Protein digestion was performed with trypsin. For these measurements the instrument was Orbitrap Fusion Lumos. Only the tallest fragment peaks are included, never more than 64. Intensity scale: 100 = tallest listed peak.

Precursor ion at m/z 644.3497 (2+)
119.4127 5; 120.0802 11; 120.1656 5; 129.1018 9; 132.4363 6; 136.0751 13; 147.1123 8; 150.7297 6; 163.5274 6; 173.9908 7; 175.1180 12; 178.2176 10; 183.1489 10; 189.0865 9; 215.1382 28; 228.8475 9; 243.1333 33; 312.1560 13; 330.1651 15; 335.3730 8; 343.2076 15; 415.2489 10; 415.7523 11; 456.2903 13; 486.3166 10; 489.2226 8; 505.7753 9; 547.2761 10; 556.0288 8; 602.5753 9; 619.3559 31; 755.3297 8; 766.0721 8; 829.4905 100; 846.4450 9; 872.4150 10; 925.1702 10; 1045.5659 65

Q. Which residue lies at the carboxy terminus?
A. Arginine, i.e. R.

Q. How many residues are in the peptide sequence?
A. Peptide length = 11 residues.

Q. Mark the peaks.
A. y1 +R = 175.1180 | y3 +PA = 343.2076 | y4 +L = 456.2903 | y5 +Y = 619.3559 | y7 +PI = 829.4905 | y7++ = 415.2489 | y9 +SE = 1045.5659 | b2 +IE = 243.1333 | b3 +S = 330.1651 | b3-H2O = 312.1560 | a2 = 215.1382 | Y immonium = 136.0751 | y7++ isotope = 415.7523

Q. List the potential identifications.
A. IESEPIYLPAR (prob. 99%)

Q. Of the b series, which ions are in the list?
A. b2 and b3.

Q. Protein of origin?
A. AAA ATPase (Fjoh_4877, A5FA88), residues 394 to 404.

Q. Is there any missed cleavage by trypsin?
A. Count: 0.